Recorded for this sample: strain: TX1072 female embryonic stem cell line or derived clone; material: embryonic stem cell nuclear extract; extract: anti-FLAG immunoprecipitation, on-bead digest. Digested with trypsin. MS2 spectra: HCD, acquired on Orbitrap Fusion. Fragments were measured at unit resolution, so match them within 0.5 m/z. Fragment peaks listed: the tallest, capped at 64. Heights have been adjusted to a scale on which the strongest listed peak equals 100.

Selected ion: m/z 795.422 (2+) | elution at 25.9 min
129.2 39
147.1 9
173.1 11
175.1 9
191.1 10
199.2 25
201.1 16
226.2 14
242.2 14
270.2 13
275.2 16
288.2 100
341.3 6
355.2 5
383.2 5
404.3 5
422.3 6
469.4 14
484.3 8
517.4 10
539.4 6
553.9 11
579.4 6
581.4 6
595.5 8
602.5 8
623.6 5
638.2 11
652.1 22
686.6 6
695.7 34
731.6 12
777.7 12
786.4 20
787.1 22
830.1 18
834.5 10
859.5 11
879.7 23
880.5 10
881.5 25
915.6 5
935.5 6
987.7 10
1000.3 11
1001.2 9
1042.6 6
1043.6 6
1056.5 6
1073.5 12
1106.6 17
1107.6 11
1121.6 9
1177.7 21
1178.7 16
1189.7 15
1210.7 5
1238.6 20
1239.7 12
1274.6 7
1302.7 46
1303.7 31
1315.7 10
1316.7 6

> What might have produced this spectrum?
AESLSDKLNDLEKK (confidence 0.99)

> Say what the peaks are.
147.1: y1, 275.2: y2, 404.3: y3, 517.4: y4, 859.5: y7, 987.7: y8, 1189.7: y10, 595.5: y10^2, 1302.7: y11, 652.1: y11^2, 695.7: y12^2, 201.1: b2, 288.2: b3, 1073.5: b10, 1315.7: b12, 129.2: y1-18, 686.6: y12-18^2, 270.2: b3-18, 383.2: b4-18, 1056.5: b10-17, 173.1: a2, 786.4: prec-18^2, 1303.7: y11+i, 1316.7: b12+i

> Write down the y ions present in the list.
y1, y2, y3, y4, y7, y8, y10, y11 and y12.